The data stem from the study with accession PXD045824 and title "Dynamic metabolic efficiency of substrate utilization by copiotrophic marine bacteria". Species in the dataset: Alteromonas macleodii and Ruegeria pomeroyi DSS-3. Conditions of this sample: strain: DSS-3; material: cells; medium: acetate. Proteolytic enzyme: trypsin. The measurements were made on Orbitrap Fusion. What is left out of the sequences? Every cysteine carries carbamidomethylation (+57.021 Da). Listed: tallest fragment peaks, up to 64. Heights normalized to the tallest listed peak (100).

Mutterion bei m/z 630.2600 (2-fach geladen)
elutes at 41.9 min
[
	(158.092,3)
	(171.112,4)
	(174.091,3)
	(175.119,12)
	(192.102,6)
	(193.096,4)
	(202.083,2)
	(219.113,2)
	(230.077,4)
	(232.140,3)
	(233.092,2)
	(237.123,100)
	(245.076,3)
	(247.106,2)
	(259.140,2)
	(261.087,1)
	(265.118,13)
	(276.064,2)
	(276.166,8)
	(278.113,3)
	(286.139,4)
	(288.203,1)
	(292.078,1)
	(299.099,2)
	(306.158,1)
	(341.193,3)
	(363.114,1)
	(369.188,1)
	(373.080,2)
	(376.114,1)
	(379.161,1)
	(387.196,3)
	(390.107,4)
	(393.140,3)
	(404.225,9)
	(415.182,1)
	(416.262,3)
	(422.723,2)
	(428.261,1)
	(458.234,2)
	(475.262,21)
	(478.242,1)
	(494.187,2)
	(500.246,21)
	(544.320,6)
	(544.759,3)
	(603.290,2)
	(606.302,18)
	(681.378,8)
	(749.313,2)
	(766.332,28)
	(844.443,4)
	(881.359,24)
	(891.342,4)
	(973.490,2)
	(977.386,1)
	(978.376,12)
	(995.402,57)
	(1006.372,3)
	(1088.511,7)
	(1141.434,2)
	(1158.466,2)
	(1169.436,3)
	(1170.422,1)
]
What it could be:
1) TYNDCMAQTR | 99%
Modified residues: only the fixed ones; Elemental formula: C49H78N16O19S2; Precursor mass error: -1.3 ppm; Bond coverage: 9 of 9; Protein: Uncharacterized protein (SPO2180, Q5LRF0); Location: 92-101; Protein's organism: Ruegeria pomeroyi; Order not fixed by the main ion series: none
Fragment annotation: y1 = 175.119, y2 = 276.166, y3 = 404.225, y4 = 475.262, y5 = 606.302, y6 = 766.332, y7 = 881.359, y8 = 995.402, y9 = 1158.466, b2 = 265.118, b3 = 379.161, b4 = 494.187, y1-17 = 158.092, y2-17 = 259.140, y3-17 = 387.196, y4-17 = 458.234, y8-18 = 977.386, y8-17 = 978.376, y9-17 = 1141.434, b2-18 = 247.106, a2 = 237.123, internal ND-28 = 202.083, internal ND = 230.077, internal DC = 276.064, internal YN = 278.113, internal CM = 292.078, internal CMA = 363.114, internal NDC = 390.107, internal YND = 393.140
Likely also present: AVDEYHQQLR [z=2] - b2 = 171.112, b3 = 286.139, y2 = 288.203, b4 = 415.182, y3 = 416.262, y4 = 544.320, y5 = 681.378, y6 = 844.443, y7 = 973.490, y8 = 1088.511